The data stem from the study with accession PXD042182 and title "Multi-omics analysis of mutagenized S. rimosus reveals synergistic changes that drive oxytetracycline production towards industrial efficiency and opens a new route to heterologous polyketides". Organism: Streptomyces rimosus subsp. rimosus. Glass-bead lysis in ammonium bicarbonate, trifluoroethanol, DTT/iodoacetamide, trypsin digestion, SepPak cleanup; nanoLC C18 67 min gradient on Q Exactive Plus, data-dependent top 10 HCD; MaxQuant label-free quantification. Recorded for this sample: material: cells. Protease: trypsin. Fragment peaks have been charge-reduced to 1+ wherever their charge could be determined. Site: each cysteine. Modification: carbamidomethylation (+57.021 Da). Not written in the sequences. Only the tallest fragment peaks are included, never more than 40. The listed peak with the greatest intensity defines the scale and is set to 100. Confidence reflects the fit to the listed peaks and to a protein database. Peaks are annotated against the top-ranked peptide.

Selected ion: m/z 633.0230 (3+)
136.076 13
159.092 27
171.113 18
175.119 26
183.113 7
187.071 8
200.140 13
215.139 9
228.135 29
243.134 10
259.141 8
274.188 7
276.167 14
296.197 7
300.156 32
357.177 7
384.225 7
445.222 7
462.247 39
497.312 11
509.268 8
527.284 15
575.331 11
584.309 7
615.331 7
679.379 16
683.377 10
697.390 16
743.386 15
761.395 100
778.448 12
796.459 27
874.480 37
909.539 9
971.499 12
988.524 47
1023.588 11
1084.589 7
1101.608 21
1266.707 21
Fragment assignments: 175.12 (y1), 276.17 (y2), 462.25 (y3), 575.33 (y4), 761.40 (y6), 874.48 (y7), 988.52 (y8), 1101.61 (y9), 171.11 (b2), 300.16 (b3), 527.28 (b6), 697.39 (b8), 796.46 (b9), 909.54 (b10), 1023.59 (b11), 259.14 (y2-NH3), 445.22 (y3-NH3), 615.33 (y5-NH3), 743.39 (y6-H2O), 971.50 (y8-NH3), 1084.59 (y9-NH3), 509.27 (b6-H2O), 679.38 (b8-H2O), 778.45 (b9-H2O), 187.07 (int. GE), 200.14 (int. LN-CO), 215.14 (int. EL-CO), 228.14 (int. LN), 243.13 (int. EL), 357.18 (int. NLE), 384.23 (int. GVLN), 159.09 (Imm-W)
Top candidate: IGELGGLGVLNLEGLWTR
How sure: very strong
Calculated monoisotopic mass: 1896.0469 Da
Error: +0.1 ppm
Explained intensity: 88%
Organism: Streptomyces rimosus
Observed mass: 1896.047 Da
Order not fixed by the main ion series: I1-G2, L4-G6, L7-G8, E13-G14